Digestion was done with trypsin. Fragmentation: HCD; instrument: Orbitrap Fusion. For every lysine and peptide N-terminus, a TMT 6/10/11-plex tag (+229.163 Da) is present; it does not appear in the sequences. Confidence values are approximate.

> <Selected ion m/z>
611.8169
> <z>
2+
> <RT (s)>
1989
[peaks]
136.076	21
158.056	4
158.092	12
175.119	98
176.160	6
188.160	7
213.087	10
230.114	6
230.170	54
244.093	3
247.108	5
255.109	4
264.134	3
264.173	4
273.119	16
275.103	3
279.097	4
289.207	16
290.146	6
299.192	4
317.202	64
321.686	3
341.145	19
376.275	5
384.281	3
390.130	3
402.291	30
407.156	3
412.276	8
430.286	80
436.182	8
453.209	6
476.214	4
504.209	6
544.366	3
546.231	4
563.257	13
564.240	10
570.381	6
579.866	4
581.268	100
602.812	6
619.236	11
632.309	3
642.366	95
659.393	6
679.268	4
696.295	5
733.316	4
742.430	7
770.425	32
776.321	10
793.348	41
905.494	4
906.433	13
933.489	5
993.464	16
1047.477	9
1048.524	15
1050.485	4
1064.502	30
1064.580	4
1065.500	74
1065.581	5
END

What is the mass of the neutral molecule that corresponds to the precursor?
The value is 1221.619 Da, the product of (m/z − 1.00728) and 2.

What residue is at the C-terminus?
It is arginine (R).

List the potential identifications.
SLPDQYDR
Confidence in the match: secure, 99%
Alternative assignments: none

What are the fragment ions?
175.12 = y1, 290.15 = y2, 453.21 = y3, 581.27 = y4, 696.30 = y5, 793.35 = y6, 906.43 = y7, 317.20 = b1, 430.29 = b2, 642.37 = b4, 770.43 = b5, 933.49 = b6, 1048.52 = b7, 158.09 = y1-NH3, 273.12 = y2-NH3, 436.18 = y3-NH3, 563.26 = y4-H2O, 564.24 = y4-NH3, 679.27 = y5-NH3, 776.32 = y6-NH3, 412.28 = b2-H2O, 289.21 = a1, 402.29 = a2, 742.43 = a5, 905.49 = a6, 602.81 = precursor-H2O++, 213.09 = int. PD, 244.09 = int. DQ, 279.10 = int. YD, 341.15 = int. PDQ, 407.16 = int. DQY, 504.21 = int. PDQY, 619.24 = int. PDQYD, 136.08 = Y immonium, 230.17 = tag ion

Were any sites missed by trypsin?
Zero missed sites.

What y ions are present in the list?
y1, y2, y3, y4, y5, y6 and y7.